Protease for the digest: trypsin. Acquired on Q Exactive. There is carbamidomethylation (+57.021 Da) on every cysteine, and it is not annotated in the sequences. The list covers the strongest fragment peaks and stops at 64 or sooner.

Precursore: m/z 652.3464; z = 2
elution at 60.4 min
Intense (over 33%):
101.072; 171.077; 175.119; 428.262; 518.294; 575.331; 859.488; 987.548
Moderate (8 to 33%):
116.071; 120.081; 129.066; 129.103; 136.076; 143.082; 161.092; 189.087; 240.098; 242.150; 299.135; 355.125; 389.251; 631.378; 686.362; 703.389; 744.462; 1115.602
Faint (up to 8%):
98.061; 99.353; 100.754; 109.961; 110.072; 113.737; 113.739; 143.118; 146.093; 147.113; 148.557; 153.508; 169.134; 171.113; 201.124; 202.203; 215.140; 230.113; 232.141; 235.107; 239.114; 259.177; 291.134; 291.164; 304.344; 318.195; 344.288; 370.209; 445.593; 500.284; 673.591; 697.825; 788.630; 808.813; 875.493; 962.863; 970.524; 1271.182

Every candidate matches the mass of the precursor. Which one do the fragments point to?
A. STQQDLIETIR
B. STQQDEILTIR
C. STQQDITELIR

Which one? A, STQQDLIETIR.

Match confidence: confident
Matched peaks: [(101.072, "imm(Q)"), (987.548, "y8"), (518.294, "y4"), (859.488, "y7"), (171.077, "b2-H2O"), (175.119, "y1"), (744.462, "y6"), (631.378, "y5"), (161.092, "a2"), (189.087, "b2"), (389.251, "y3"), (1115.602, "y9"), (299.135, "b3-H2O"), (500.284, "y4-H2O"), (970.524, "y8-NH3")]